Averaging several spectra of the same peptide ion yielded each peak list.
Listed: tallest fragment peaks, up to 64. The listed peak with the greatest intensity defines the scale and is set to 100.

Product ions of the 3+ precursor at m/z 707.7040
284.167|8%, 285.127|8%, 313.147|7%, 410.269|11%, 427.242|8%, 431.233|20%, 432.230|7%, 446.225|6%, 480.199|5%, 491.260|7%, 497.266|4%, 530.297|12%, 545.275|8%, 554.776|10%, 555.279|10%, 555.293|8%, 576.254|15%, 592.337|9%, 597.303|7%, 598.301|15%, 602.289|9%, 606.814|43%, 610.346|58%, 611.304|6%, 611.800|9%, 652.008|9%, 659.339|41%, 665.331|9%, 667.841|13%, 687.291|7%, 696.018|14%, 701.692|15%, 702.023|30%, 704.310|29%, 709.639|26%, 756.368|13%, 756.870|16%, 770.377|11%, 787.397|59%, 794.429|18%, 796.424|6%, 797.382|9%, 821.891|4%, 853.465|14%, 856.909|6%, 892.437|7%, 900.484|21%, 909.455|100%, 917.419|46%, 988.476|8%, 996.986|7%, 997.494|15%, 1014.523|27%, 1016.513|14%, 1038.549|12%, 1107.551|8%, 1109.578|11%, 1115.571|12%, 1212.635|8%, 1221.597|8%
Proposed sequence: KPAIAEPSDPTNLQEVFHK
Confidence: 0.99
Modifications: none; Cleavages seen: 13 of 18; Residues the ladder does not order: P2-I4, A5-E6, P7-S8, H18-K19
Ions assigned: 284.167: y2, 285.127: int FH, 313.147: int PTN, 410.269: b4, 431.233: y3, 432.230: y3 isotope, 446.225: b9-H2O++, 530.297: y4, 545.275: b11-H2O++, 592.337: b6-H2O, 598.301: y10-NH3++, 602.289: b12-H2O++, 606.814: y10++, 610.346: b6, 611.304: b12++, 611.800: b12++ isotope, 659.339: y5, 667.841: b13++, 701.692: parent-H2O+++, 702.023: parent-NH3+++, 756.368: y13++, 756.870: y13++ isotope, 770.377: y6-NH3, 787.397: y6, 794.429: b8, 892.437: b9-NH3, 900.484: y7, 909.455: b9, 996.986: y18++, 997.494: y8-NH3, 1014.523: y8, 1107.551: b11, 1115.571: y9, 1212.635: y10, 1221.597: b12

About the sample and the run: Taxonomy: Zea mays. Fragmentation: CID.